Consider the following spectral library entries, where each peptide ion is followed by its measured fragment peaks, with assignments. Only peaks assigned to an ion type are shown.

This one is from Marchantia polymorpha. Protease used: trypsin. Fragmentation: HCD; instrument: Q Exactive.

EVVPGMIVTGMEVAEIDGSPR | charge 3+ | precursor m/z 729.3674
102.056 | 251 a1,
104.053 | 265 Imm-M,
143.118 | 93 VA-CO internal,
155.082 | 170 PG internal,
171.113 | 155 VA internal,
173.093 | 98 AE-CO internal,
175.120 | 119 y1,
189.070 | 75 GM internal,
197.129 | 74 VP internal,
201.087 | 270 AE internal,
201.124 | 589 a2,
211.108 | 150 b2-H2O,
229.119 | 999 b2,
255.145 | 151 y2-NH3,
261.092 | 79 ME internal,
272.173 | 257 y2,
286.121 | 246 PGM internal,
310.178 | 144 b3-H2O,
328.187 | 230 b3,
359.206 | 100 y3,
399.206 | 297 PGMI internal,
416.226 | 764 y4,
419.160 | 86 TGME internal,
464.252 | 73 b5-H2O,
498.277 | 252 PGMIV internal,
531.253 | 627 y5,
599.323 | 100 PGMIVT internal,
613.302 | 79 b6,
644.338 | 495 y6,
726.386 | 131 b7,
773.381 | 512 y7,
844.418 | 697 y8,
929.947 | 78 y18++,
943.482 | 226 y9,
983.516 | 77 b10,
1072.533 | 130 y10
ID confidence: 0.99